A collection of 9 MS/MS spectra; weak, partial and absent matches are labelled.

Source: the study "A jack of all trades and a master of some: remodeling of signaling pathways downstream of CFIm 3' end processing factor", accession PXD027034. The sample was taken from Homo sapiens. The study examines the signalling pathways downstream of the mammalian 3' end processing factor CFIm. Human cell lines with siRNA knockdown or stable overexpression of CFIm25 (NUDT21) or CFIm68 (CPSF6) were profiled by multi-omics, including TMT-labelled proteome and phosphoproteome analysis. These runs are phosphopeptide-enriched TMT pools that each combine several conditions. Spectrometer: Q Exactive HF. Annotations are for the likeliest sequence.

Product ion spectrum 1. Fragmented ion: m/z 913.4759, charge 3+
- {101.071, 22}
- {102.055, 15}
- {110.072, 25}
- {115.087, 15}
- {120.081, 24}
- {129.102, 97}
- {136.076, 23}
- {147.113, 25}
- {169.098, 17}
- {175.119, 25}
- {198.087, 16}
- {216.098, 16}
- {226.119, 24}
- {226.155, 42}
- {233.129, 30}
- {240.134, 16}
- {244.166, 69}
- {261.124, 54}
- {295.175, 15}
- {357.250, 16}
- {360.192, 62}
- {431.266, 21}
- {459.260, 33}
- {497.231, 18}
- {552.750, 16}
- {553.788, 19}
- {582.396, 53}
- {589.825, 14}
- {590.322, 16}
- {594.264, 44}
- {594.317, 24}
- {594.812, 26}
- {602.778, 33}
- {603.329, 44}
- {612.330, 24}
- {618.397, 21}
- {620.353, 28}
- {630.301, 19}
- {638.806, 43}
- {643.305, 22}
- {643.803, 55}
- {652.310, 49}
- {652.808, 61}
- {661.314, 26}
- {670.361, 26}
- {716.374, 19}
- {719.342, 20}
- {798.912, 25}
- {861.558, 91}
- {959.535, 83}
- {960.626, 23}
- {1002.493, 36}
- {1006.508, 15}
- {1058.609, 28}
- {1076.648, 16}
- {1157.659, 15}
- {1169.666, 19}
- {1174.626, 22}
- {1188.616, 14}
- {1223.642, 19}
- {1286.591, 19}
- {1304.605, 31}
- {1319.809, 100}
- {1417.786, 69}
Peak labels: 147.113 -> y1+ +K, 244.166 -> y2+ +P, 357.250 -> y3+ +L, 582.396 -> y5+ +PK, 959.535 -> y8+ +PLS(ph), 1058.609 -> y9+ +V, 1157.659 -> y10+ +V, 1417.786 -> y12+ +PY, 216.098 -> b2+ +QS, 497.231 -> b8++, 661.314 -> b11++ +QTV, 129.102 -> y1-H2O+, 226.155 -> y2-H2O+, 861.558 -> y8-H3PO4+, 960.626 -> y9-H3PO4+, 1319.809 -> y12-H3PO4+, 198.087 -> b2-H2O+, 670.361 -> b6-H3PO4+, 552.750 -> b9-NH3++, 602.778 -> b10-H2O++, 1223.642 -> b11-H3PO4+, 1304.605 -> b11-NH3+, 612.330 -> b11-H3PO4++, 652.310 -> b11-H2O++, 652.808 -> b11-NH3++, 101.071 -> a1+, 226.119 -> int(PQ), 233.129 -> int(PY-CO), 261.124 -> int(PY), 360.192 -> int(VPY), 459.260 -> int(VPYV), 716.374 -> int(PLS(ph)PKL), 136.076 -> imm Y
Candidate: QSTKRS(ph)PQQTVPYVVPLS(ph)PKLPK, moderate, 80% / QST(ph)KRSPQQTVPYVVPLS(ph)PKLPK, very low, 15% / QS(ph)TKRSPQQTVPYVVPLS(ph)PKLPK, very low, 5%
Localization is not certain.
Species: Homo sapiens

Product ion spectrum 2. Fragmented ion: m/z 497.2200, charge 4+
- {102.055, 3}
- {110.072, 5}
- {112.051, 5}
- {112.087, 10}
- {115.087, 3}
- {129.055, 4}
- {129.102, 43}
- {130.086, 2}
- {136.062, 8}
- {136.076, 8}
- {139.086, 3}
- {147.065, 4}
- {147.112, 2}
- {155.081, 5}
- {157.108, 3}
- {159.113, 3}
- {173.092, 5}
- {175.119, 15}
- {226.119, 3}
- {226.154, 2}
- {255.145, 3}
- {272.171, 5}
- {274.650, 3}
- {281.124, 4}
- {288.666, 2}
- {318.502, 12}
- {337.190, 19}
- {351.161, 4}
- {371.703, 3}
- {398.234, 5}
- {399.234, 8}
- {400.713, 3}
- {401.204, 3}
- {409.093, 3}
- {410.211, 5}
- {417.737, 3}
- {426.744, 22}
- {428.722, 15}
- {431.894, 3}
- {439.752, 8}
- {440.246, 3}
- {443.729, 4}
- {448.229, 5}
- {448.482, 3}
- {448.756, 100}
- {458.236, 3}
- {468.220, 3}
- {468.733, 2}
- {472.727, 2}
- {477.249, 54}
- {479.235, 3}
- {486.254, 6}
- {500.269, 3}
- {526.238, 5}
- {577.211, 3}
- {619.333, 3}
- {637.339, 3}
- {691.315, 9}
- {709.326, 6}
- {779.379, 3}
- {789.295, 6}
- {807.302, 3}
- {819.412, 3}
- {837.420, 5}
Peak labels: -
Candidate: not identified

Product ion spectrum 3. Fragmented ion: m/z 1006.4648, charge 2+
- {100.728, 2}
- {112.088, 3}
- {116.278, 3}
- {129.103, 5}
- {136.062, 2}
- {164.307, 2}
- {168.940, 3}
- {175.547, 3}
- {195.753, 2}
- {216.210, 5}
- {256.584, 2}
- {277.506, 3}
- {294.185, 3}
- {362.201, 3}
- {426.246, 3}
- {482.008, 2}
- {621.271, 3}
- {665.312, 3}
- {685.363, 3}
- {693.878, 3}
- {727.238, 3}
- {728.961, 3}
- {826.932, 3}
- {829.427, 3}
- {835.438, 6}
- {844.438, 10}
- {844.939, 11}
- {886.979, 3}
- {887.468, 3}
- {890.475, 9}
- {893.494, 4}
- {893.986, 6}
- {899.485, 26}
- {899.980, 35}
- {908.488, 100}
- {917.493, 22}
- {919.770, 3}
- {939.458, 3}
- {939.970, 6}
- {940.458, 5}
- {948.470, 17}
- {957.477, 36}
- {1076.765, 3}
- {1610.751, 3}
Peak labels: -
Candidate: unidentified

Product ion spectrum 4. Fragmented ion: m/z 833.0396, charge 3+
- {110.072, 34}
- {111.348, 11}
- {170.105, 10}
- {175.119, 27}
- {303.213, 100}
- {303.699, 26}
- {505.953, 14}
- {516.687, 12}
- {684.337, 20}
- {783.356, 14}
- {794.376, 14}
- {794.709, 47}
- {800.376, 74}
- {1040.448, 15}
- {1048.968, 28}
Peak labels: -
Candidate: none found

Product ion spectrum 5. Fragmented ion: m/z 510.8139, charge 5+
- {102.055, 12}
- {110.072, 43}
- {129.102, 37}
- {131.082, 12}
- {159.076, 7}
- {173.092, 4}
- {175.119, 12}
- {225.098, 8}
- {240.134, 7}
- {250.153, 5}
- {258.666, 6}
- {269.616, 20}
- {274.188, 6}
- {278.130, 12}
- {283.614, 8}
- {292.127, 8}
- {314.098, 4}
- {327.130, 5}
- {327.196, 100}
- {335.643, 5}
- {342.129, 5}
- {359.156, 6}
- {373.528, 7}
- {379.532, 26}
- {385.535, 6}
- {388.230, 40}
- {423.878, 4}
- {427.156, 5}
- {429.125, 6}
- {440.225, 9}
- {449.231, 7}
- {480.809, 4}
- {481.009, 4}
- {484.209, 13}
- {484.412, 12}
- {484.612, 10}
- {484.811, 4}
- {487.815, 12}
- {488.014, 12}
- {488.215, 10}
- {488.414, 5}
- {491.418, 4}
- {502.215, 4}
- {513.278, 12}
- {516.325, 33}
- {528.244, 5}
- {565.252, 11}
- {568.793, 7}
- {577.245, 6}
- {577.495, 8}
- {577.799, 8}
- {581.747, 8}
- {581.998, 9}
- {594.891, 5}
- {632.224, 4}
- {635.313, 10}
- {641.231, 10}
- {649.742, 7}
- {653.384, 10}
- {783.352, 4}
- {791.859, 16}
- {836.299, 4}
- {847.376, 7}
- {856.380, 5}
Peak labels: 175.119 -> y1+ +R, 274.188 -> y2+ +V, 388.230 -> y3+ +N, 516.325 -> y4+ +K, 258.666 -> y4++, 653.384 -> y5+ +H, 327.196 -> y5++, 449.231 -> y7++ +ED, 513.278 -> y8++ +K, 577.799 -> y9++ +E, 385.535 -> y9+++, 635.313 -> y10++ +D, 423.878 -> y10+++, 359.156 -> b3+ +KDD, 292.127 -> b5++ +SH, 335.643 -> b6++ +S, 250.153 -> y4-NH3++, 440.225 -> y7-H2O++, 568.793 -> y9-H2O++, 791.859 -> y13-H3PO4++, 856.380 -> y14-H3PO4++, 342.129 -> b3-NH3+, 283.614 -> b5-NH3++, 327.130 -> b6-NH3++, 649.742 -> b12-H3PO4++, 131.082 -> int(SA-CO), 159.076 -> int(SA), 225.098 -> int(SH), 427.156 -> int(DSHS), 502.215 -> int(EDEK), 102.055 -> imm E, 110.072 -> imm H
Candidate: KDDSHSAEDS(ph)EDEKEDHKNVR, high, 95%
Monoisotopic mass: 2549.0303 Da | Explained intensity: 59% | Species: Homo sapiens

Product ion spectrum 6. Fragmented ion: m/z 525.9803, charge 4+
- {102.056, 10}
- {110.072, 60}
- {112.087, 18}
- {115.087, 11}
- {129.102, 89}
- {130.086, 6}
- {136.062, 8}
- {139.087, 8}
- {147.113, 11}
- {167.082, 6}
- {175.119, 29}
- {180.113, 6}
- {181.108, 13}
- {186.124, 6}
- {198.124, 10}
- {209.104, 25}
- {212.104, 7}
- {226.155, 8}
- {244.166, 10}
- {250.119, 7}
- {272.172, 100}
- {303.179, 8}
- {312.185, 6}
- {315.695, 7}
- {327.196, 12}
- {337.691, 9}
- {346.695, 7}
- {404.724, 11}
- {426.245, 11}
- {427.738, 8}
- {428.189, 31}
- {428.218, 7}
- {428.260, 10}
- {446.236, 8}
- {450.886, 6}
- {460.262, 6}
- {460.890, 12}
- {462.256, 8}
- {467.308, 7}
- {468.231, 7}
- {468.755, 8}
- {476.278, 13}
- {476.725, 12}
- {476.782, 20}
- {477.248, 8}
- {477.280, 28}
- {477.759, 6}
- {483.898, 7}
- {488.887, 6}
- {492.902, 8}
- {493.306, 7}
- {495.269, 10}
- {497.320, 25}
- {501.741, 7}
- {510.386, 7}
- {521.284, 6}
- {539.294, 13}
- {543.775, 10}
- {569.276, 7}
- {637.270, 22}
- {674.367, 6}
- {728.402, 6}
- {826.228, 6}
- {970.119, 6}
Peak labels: 175.119 -> y1+ +R, 272.172 -> y2+ +P, 637.270 -> y5+ +PST(ph), 209.104 -> b2+ +HA, 495.269 -> b5+ +TGK, 312.185 -> b6++ +K, 543.775 -> b10++, 488.887 -> b13+++ +S(ph)PN, 539.294 -> y5-H3PO4+, 303.179 -> b6-H2O++, 346.695 -> b7-H3PO4++, 181.108 -> a2+, 110.072 -> imm H, 112.087 -> imm R-NH3
Candidate: HATGKKS(ph)PAKS(ph)PNPST(ph)PR, moderate, 75% / HATGKKS(ph)PAKS(ph)PNPS(ph)TPR, very low, 15%
Localization is not certain.
Species: Homo sapiens

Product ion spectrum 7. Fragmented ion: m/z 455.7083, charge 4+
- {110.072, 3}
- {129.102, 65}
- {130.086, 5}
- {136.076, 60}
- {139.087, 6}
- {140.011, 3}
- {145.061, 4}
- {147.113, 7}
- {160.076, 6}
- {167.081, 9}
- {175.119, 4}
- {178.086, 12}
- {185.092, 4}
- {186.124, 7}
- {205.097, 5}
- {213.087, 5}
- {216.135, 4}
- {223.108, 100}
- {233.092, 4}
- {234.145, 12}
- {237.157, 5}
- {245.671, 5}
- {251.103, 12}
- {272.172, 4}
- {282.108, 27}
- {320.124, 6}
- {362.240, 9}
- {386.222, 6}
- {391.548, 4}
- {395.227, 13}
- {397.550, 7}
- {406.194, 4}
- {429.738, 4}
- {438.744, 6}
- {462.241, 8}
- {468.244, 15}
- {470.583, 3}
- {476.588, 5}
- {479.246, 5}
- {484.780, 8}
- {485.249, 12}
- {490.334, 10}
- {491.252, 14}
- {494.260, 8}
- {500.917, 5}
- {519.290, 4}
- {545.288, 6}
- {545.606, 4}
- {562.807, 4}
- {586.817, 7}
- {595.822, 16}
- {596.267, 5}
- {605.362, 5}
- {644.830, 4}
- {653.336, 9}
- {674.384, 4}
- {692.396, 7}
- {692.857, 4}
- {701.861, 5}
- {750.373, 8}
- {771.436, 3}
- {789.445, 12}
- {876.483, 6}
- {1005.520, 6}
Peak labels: 147.113 -> y1+ +K, 234.145 -> y2+ +S, 362.240 -> y3+ +K, 490.334 -> y4+ +K, 245.671 -> y4++, 605.362 -> y5+ +D, 692.396 -> y6+ +S, 789.445 -> y7+ +P, 395.227 -> y7++, 876.483 -> y8+ +S, 438.744 -> y8++, 1005.520 -> y9+ +E, 595.822 -> y11++ +GK, 397.550 -> y11+++, 653.336 -> y12++ +D, 701.861 -> y13++ +P, 468.244 -> y13+++, 251.103 -> b2+ +SY, 129.102 -> y1-H2O+, 130.086 -> y1-NH3+, 216.135 -> y2-H2O+, 237.157 -> y4-NH3++, 674.384 -> y6-H2O+, 771.436 -> y7-H2O+, 386.222 -> y7-H2O++, 429.738 -> y8-H2O++, 494.260 -> y9-H2O++, 586.817 -> y11-H2O++, 692.857 -> y13-H2O++, 233.092 -> b2-H2O+, 320.124 -> b3-H3PO4+, 223.108 -> a2+, 167.081 -> int(SP-H2O), 185.092 -> int(SP), 186.124 -> int(GK), 213.087 -> int(PD), 136.076 -> imm Y
Candidate: SYS(ph)PDGKESPSDKKSK, high, 85% / S(ph)YSPDGKESPSDKKSK, very low, 10%
Localization is not certain.
Monoisotopic mass: 1818.8037 Da | Explained intensity: 73% | Species: Homo sapiens

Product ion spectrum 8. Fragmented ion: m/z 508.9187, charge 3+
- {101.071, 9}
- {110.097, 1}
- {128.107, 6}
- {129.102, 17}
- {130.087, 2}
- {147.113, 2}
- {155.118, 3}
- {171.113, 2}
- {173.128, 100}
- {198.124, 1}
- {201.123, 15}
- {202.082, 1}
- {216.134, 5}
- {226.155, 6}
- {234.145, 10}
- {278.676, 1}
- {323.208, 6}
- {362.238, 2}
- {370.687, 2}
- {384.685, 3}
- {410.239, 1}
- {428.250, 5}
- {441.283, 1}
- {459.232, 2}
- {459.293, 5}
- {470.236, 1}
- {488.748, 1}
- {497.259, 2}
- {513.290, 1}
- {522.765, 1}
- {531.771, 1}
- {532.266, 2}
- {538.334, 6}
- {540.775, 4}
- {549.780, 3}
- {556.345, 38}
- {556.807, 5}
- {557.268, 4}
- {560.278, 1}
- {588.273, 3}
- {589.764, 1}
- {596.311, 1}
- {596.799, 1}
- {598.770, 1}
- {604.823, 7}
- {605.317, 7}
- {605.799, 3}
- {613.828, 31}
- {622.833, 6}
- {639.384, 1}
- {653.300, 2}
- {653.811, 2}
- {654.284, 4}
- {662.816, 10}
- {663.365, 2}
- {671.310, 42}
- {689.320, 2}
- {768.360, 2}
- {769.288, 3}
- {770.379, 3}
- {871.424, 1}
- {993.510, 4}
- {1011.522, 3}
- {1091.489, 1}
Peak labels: 147.113 -> y1+ +K, 234.145 -> y2+ +S, 362.238 -> y3+ +K, 459.293 -> y4+ +P, 556.345 -> y5+ +P, 278.676 -> y5++, 605.799 -> y10++, 662.816 -> y11++ +N, 201.123 -> b2+ +TV, 129.102 -> y1-H2O+, 130.087 -> y1-NH3+, 216.134 -> y2-H2O+, 441.283 -> y4-H2O+, 538.334 -> y5-H2O+, 639.384 -> y6-H3PO4+, 513.290 -> y9-H3PO4++, 556.807 -> y10-H3PO4++, 613.828 -> y11-H3PO4++, 653.811 -> y11-H2O++, 663.365 -> y12-H3PO4++, 770.379 -> b7-H2O+, 871.424 -> b8-H3PO4+, 173.128 -> a2+, 202.082 -> int(NS), 226.155 -> int(PK), 323.208 -> int(PPK), 410.239 -> int(PPKS), 459.232 -> int(NSTR)
Candidate: TVNSTRET(ph)PPKSK, moderate, 75% / TVNST(ph)RETPPKSK, very low, 20%
Localization is not certain.
Species: Homo sapiens

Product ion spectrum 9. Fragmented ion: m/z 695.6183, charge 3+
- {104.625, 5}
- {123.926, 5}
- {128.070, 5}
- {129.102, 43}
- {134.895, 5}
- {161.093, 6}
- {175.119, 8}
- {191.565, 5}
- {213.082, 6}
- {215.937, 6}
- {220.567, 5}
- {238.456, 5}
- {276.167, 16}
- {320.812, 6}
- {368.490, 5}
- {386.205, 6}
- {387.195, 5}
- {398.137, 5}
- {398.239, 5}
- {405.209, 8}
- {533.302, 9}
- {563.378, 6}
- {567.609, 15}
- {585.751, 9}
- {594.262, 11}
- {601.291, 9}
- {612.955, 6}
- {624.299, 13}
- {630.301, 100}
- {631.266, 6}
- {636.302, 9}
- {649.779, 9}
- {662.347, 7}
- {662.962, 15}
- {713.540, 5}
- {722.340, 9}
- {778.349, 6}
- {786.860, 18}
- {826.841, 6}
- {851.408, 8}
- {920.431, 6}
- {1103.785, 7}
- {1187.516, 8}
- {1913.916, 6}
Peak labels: -
Candidate: no reliable match